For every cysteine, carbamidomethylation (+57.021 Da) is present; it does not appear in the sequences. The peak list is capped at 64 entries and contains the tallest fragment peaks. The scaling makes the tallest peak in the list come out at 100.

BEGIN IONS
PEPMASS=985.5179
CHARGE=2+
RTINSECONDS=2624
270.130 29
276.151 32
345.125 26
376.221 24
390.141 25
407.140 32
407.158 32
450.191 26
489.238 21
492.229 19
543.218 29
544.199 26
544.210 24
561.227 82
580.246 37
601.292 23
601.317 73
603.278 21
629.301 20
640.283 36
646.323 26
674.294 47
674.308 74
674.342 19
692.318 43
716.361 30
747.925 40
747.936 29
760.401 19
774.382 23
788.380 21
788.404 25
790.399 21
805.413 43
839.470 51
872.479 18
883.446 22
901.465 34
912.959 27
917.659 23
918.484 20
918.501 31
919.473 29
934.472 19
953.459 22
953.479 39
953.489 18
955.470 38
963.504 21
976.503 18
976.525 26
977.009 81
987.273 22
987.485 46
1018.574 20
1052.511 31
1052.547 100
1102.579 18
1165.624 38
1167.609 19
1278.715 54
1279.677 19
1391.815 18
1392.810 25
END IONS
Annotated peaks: y9 1052.547; b5-H2O 561.227; parent-NH3++ 977.009; b6-H2O 674.308; y5 601.317; y11 1278.715; y15++ 839.470; b7 805.413; b6 692.318; y10 1165.624; b8-NH3 901.465; y2 276.151; b3 407.158; b8 918.501; y12 isotope 1392.810; y8 953.459; b7-NH3 788.380; parent-H2O++ 976.503; y12 1391.815
Proposed peptide: EYNATILIVTHNPEVEK - 99%
PTMs: none
Formula: C88H140N22O29
Monoisotopic mass: 1969.0157 Da
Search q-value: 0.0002
Precursor neutral mass: 1969.021 Da
Order not fixed by the main ion series: E1-Y2, A4-T5, T10-N12, P13-V15, E16-K17

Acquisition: This one is from Candidatus Lokiarchaeum ossiferum. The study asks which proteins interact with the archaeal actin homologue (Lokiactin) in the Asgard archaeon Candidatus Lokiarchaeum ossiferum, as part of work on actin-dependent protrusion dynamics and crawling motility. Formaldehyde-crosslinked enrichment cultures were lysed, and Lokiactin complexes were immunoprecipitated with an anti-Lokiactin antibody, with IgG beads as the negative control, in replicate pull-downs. Sample details: material: formaldehyde-crosslinked cell lysate; treatment: IgG beads (control); extract: immunoprecipitation, on-bead digest. Enzyme: trypsin. Spectra from timsTOF HT.